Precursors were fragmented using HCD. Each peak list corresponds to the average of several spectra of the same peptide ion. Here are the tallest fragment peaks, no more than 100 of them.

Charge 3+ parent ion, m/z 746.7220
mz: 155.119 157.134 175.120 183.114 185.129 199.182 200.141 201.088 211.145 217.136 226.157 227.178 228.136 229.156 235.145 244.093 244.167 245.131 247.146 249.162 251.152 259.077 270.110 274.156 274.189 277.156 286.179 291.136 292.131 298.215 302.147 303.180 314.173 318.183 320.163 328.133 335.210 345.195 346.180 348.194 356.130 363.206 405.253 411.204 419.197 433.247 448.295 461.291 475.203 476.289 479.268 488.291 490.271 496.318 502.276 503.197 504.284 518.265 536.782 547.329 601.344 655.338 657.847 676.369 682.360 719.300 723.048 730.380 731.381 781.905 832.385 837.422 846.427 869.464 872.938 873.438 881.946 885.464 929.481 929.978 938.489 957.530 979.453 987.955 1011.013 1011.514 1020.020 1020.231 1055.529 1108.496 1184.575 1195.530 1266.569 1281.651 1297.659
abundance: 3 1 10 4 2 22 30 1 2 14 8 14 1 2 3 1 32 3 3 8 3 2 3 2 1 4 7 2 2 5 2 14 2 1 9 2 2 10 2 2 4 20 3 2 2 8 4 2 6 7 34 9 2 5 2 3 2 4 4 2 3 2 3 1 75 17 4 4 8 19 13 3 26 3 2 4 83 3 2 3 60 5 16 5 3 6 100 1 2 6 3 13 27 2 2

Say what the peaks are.
157.134  int(IA-CO)
175.120  y1
183.114  b2-NH3
185.129  int(IA)
200.141  b2
201.088  int(AE)
249.162  int(YI-CO)
274.189  y2
277.156  int(YI)
314.173  int(IAE)
335.210  a3
345.195  b3-H2O
346.180  b3-NH3
348.194  int(YIA)
363.206  b3
405.253  int(KYI)
448.295  a4
476.289  b4
479.268  y8++
502.276  y4
536.782  y9++
547.329  b5
601.344  y5
657.847  y11++
676.369  b6
723.048  y18+++
731.381  y12++
781.905  y13++
837.422  y14-H2O++
846.427  y14++
869.464  y7-NH3
872.938  y15-H2O++
873.438  y15-NH3++
881.946  y15++
929.481  y16-H2O++
929.978  y16-NH3++
938.489  y16++
957.530  y8
1011.013  y17-H2O++
1011.514  y17-NH3++
1020.020  y17++
1055.529  y9-NH3
1184.575  y10-NH3
1281.651  b11
1297.659  y11-NH3

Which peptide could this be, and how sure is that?
AKYIAETFLEDAREVNNVR
Match confidence: 99%